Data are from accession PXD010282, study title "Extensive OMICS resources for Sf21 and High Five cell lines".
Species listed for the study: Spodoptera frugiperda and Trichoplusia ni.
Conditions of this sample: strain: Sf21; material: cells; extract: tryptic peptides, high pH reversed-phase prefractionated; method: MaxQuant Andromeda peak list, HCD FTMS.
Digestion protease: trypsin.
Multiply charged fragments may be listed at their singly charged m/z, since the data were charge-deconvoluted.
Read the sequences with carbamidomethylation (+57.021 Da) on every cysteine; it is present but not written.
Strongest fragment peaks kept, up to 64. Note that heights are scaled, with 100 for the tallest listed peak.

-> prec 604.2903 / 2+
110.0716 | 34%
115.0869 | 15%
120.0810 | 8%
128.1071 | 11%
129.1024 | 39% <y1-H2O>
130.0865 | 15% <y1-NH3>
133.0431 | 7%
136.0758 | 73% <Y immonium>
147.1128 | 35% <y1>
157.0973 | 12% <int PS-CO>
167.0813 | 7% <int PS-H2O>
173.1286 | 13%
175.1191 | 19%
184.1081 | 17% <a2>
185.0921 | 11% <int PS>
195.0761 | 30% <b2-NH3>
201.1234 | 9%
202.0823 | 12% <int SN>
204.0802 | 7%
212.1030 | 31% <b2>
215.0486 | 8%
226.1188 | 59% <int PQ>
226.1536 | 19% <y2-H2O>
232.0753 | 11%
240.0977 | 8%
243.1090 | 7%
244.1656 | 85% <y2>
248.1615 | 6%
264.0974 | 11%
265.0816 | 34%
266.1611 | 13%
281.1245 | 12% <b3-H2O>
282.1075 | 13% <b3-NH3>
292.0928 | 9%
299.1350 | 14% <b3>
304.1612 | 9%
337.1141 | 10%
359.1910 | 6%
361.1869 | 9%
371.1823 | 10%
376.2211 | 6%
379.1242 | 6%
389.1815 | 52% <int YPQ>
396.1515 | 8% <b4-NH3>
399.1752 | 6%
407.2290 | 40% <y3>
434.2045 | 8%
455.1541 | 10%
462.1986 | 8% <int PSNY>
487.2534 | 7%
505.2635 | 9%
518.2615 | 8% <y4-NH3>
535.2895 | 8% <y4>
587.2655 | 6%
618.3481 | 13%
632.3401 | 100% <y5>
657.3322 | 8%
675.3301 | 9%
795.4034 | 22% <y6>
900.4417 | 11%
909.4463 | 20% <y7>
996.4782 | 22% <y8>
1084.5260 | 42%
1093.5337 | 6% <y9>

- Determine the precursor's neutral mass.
  In daltons, 1206.566, from (m/z − 1.00728) × 2.

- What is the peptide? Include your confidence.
  NPSNYPQYPK
How sure: 0.99
Runners-up: none found

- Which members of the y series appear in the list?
  y1, y2, y3, y4, y5, y6, y7, y8 and y9.

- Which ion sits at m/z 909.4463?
  Peak at m/z 909.4463, assigned y7: the last 7 residues (NYPQYPK), charge 1+.

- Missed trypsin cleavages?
  Zero.